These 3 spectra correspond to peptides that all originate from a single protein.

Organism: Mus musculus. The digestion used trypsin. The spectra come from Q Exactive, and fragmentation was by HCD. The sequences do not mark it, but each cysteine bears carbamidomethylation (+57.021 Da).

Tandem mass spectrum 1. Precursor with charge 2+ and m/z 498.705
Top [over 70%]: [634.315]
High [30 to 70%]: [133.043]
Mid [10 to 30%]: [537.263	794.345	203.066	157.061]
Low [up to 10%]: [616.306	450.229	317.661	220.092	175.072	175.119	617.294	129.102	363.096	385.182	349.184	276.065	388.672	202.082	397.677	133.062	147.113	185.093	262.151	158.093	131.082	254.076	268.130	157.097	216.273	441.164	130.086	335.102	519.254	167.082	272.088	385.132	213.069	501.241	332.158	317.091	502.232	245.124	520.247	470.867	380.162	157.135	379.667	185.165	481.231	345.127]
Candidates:
- SDCPSTSSR 99%
Ions assigned:
133.043,imm(C(cam))
157.097,int. PS-CO
158.093,y1-NH3
167.082,int. PS-H2O
175.072,a2
175.119,y1
185.093,int. PS
203.066,b2
245.124,y2-NH3
262.151,y2
276.065,int. DC
317.661,y6^2
332.158,y3-NH3
335.102,a3
349.184,y3
363.096,b3
388.672,y7-H2O^2
397.677,y7^2
450.229,y4
519.254,y5-H2O
537.263,y5
616.306,y6-H2O
617.294,y6-NH3
634.315,y6
794.345,y7

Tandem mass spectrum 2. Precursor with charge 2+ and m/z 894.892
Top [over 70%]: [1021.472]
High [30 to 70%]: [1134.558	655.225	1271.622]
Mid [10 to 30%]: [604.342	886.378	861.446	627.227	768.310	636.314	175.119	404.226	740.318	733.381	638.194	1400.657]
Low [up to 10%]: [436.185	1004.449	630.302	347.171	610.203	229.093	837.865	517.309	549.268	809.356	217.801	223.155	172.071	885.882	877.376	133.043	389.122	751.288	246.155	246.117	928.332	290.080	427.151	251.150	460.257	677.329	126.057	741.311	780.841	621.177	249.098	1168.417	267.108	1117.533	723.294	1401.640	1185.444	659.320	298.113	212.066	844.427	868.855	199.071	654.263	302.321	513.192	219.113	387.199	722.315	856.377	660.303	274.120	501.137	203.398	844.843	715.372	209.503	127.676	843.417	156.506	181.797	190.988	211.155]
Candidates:
- NGGCEHICQESLGTAR 99%
Ions assigned:
133.043,imm(C(cam))
172.071,b2
175.119,y1
212.066,b3-NH3
223.155,int. HI-CO
229.093,b3
246.155,y2
249.098,int. EH-H2O
251.150,int. HI
267.108,int. EH
274.120,int. IC
290.080,int. CE
387.199,y4-NH3
389.122,b4
404.226,y4
501.137,b5-NH3
517.309,y5
604.342,y6
627.227,a6
636.314,y11^2
638.194,b6-NH3
655.225,b6
715.372,y7-H2O
733.381,y7
740.318,a7
751.288,b7-NH3
768.310,b7
780.841,y13^2
809.356,y14^2
837.865,y15^2
861.446,y8
885.882,p-H2O^2
886.378,p-NH3^2
928.332,b8
1004.449,y9-NH3
1021.472,y9
1117.533,y10-NH3
1134.558,y10
1168.417,b10-NH3
1185.444,b10
1271.622,y11
1400.657,y12

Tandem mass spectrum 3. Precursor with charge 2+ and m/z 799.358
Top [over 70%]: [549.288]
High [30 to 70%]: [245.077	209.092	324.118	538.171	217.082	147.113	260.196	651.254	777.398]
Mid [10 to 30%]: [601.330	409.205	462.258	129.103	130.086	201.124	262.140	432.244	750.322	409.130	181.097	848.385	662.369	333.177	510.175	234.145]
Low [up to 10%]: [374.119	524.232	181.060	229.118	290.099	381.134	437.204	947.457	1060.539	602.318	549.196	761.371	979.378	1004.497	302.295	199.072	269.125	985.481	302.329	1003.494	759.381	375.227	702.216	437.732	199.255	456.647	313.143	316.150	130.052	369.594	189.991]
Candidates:
- [Gln->pyro-Glu]-QCHELVSCPGNVSK 99%
Ions assigned:
129.103,y1-H2O
130.086,y1-NH3
147.113,y1
234.145,y2
269.125,int. PGN
381.134,a3
409.130,b3
510.175,a4
538.171,b4
601.330,y6
651.254,b5
750.322,b6
761.371,y7
848.385,y8
947.457,y9
979.378,b8-H2O
1060.539,y10

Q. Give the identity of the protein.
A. Pro-epidermal growth factor (Egf, P01132).

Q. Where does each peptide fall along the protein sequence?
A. QCHELVSCPGNVSK (400-413), NGGCEHICQESLGTAR (755-770), SDCPSTSSR (886-894).

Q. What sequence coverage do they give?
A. The covered part amounts to 39 of 1217 residues (3%).